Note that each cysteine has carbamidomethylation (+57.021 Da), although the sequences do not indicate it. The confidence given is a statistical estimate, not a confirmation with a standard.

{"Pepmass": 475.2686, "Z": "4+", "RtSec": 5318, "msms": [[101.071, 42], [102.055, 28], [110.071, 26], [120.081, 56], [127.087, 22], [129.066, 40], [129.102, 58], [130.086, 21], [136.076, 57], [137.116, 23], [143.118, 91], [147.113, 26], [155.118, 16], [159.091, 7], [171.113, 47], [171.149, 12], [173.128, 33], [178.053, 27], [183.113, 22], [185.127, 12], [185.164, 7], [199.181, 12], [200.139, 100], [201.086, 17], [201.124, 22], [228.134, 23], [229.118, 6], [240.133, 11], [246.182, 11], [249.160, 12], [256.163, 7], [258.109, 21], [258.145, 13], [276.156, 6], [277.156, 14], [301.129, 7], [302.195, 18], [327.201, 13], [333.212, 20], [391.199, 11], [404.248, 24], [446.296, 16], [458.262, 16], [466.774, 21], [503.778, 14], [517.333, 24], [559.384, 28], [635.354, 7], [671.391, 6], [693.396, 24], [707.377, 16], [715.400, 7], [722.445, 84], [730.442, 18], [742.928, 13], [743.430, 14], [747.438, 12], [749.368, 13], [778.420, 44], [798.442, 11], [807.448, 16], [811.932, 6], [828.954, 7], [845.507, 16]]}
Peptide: [Carbamyl]-IGAEVYHNLKNVIKEK
How sure: almost certain, 99%
Modifications: carbamylation on the N-terminus; Theoretical neutral mass: 1897.0421 Da; Precursor error: +1.7 ppm; Intensity explained: 28%; Bond coverage: 8 of 15; Organism: Homo sapiens; Observed mass: 1897.045 Da
Assignments: 147.113: y1, 276.156: y2, 404.248: y3, 517.333: y4, 730.442: y6, 693.396: y11²⁺, 742.928: y12²⁺, 807.448: y13²⁺, 130.086: y1-NH3, 258.145: y2-H2O, 798.442: y13-H2O²⁺, 129.102: a1, 258.109: internal-GAE, 327.201: internal-NVI, 102.055: immonium E, 110.071: immonium H, 136.076: immonium Y, 743.430: y12²⁺ iso1

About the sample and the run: Taxon: Homo sapiens. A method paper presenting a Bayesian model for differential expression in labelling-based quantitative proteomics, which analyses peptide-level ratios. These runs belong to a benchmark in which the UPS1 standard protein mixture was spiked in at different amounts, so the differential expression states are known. Sample details: material: UPS1 protein standard spike-in; dose: 300 fmol UPS1; method: Q Exactive shotgun LC-MS/MS. Protease used: trypsin. Ions fragmented via HCD.